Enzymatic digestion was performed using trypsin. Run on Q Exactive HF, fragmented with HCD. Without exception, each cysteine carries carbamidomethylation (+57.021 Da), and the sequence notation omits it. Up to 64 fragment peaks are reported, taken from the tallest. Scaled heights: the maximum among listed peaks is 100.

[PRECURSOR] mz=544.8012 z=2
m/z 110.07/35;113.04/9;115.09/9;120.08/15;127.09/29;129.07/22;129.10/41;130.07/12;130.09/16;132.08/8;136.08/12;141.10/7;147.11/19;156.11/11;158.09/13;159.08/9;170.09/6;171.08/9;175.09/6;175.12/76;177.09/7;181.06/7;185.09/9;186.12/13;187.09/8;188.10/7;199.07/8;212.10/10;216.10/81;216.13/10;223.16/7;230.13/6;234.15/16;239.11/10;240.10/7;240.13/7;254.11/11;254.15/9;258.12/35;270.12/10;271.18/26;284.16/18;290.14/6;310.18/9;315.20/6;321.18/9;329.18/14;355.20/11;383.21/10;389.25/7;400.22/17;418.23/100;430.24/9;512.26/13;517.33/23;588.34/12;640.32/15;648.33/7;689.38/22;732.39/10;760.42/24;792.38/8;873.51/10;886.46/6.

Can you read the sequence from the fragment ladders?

The precursor m/z of 544.8012 at charge 2+ translates to a neutral mass of 1087.588 Da.

y series, C-terminal end first, starting from the mass of water plus a proton (19.018):
y1 147.11: +128.09 = K
y2 234.15: +87.04 = S
y3 321.18: +87.03 = S
y4 418.23: +97.05 = P
y6 588.34: +170.11 = a gap, perhaps A + V, or G + L/I
y7 689.38: +101.04 = T
y8 760.42: +71.04 = A
y9 873.51: +113.09 = L/I
Gap between the last y ion and the whole peptide (MH+): 215.09 = a gap, perhaps N + T, or Q + S

b ions, from the N-terminus, starting at a proton (1.007):
b2 216.10: +215.09 = a gap, perhaps N + T, or Q + S
b3 329.18: +113.08 = L/I
b4 400.22: +71.04 = A

These steps get as far as [215.09]LAT[170.11]PSSK, leaving the gaps open. L is written for L/I.

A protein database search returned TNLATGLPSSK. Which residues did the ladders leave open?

215.09 = TN (calculated 215.091)
170.11 = GL (calculated 170.106)
Its calculated mass is 1087.587 Da, and the precursor gives 1087.588.

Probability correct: 99%
Fragment assignments:
| m/z | ion |
|---|---|
| 147.11 | y1 |
| 234.15 | y2 |
| 321.18 | y3 |
| 418.23 | y4 |
| 588.34 | y6 |
| 689.38 | y7 |
| 760.42 | y8 |
| 873.51 | y9 |
| 216.10 | b2 |
| 329.18 | b3 |
| 400.22 | b4 |
| 129.10 | y1-18 |
| 130.09 | y1-17 |
| 216.13 | y2-18 |
| 199.07 | b2-17 |
| 188.10 | a2 |
| 355.20 | int GLPS |